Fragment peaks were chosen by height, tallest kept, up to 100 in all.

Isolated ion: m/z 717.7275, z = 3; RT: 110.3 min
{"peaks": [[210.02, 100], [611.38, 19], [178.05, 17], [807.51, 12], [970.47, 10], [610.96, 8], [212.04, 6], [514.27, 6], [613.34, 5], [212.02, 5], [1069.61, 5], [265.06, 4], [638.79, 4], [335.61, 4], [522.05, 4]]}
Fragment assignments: 514.27 [y4] | 613.34 [y5] | 970.47 [y8] | 611.38 [b5] | 807.51 [b7]
Best candidate: ERIIVPVFNLNNEVTHTR
Confidence: 90%
Molecular formula: C95H155N29O28; Mass error: +0.5 ppm; Intensity explained: 25%; Bonds covered: 5 of 17; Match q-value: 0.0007; From protein: Large ribosomal subunit protein uL4m (ECC02_002975, A0A7J6YCQ1); Taxon: Trypanosoma cruzi; Neutral mass: 2150.161 Da; Order taken from the database: E1-V5, P6-V7, F8-L10, N11-E13, T15-R18

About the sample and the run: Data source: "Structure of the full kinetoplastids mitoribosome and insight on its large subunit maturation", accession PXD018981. The study covers Leishmania tarentolae and Trypanosoma cruzi cruzi. Protein cleavage by trypsin. The mass spectrometer used for acquisition was Q Exactive.